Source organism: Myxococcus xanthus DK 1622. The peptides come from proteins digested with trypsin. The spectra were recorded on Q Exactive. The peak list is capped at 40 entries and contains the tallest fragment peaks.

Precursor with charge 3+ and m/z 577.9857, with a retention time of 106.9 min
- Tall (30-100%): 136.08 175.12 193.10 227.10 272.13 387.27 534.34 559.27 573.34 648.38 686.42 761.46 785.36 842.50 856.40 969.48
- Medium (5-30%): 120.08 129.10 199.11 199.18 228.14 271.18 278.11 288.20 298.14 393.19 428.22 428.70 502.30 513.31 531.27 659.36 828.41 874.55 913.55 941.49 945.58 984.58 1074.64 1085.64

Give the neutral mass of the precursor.
Evaluating 3 × (m/z − 1.00728) gives 1730.935 Da.

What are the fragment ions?
  175.12 y1+ +R
  288.20 y2+ +L
  387.27 y3+ +V
  502.30 y4+ +D
  573.34 y5+ +A
  686.42 y6+ +L
  842.50 y8+ +GV
  913.55 y9+ +A
  984.58 y10+ +A
  1085.64 y11+ +T
  278.11 b3+ +GYG
  271.18 y2-NH3+
  193.10 a2+
  228.14 internal AGV
  136.08 Y immonium

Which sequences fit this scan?
GYGAGAAVTAAGVLADVLR (prob. 0.99)

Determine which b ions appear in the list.
b3.